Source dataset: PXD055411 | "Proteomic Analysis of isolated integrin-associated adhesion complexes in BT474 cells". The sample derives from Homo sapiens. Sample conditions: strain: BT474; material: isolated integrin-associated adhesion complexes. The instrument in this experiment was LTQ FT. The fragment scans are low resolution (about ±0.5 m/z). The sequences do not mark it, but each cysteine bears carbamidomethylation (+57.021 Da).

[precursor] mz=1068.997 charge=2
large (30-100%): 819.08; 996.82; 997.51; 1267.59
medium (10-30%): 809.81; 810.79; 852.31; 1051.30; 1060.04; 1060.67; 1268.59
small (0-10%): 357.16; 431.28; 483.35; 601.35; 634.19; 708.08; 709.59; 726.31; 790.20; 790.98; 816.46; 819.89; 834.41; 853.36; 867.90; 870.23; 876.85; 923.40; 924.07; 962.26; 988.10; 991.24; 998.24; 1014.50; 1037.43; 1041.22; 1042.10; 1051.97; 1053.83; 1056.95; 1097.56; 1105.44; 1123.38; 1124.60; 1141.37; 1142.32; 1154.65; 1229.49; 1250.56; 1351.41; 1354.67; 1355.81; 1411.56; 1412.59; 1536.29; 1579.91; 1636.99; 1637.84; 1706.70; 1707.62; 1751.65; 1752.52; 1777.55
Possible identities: no reliable match